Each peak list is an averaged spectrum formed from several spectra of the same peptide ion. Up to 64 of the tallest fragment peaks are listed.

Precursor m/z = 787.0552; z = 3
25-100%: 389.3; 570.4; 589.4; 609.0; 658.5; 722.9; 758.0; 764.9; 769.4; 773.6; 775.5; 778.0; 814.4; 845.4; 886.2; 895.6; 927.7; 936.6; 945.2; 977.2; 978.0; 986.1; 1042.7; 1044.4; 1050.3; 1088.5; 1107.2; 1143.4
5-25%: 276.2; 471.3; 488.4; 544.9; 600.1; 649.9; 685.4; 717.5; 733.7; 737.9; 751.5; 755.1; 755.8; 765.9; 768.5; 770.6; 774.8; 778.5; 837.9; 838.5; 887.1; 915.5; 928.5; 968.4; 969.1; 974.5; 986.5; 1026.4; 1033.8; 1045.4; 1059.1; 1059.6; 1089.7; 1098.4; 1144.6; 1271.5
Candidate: LEEVVDETEVQNEQQTVIEK [0.99]
Modifications: none
Elemental formula: C99H163N25O41
Monoisotopic mass: 2358.1438 Da
Bonds covered: 17 of 19
Species: Schizosaccharomyces pombe
Labelled peaks: 276.2 y(2) | 389.3 y(3) | 471.3 b(4) | 488.4 y(4) | 544.9 y(9)²⁺ | 570.4 b(5) | 589.4 y(5) | 609.0 y(10)²⁺ | 658.5 y(11)²⁺ | 685.4 b(6) | 717.5 y(6) | 722.9 y(12)²⁺ | 758.0 b(13)²⁺ | 773.6 y(13)²⁺ | 814.4 b(7) | 837.9 y(14)²⁺ | 845.4 y(7) | 886.2 b(15)²⁺ | 895.6 y(15)²⁺ | 915.5 b(8) | 927.7 b(16)-H2O²⁺ | 936.6 b(16)²⁺ | 945.2 y(16)²⁺ | 974.5 y(8) | 977.2 b(17)-H2O²⁺ | 986.1 b(17)²⁺ | 1026.4 b(9)-H2O | 1033.8 b(18)-H2O²⁺ | 1042.7 b(18)²⁺ | 1044.4 b(9) | 1045.4 b(9) 13C | 1059.1 y(18)²⁺ | 1088.5 y(9) | 1089.7 y(9) 13C | 1107.2 b(19)²⁺ | 1143.4 b(10) | 1144.6 b(10) 13C | 1271.5 b(11)

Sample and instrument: Species: Schizosaccharomyces pombe. Dissociation method: CID. MS2 resolution: low (0.5 m/z tolerance).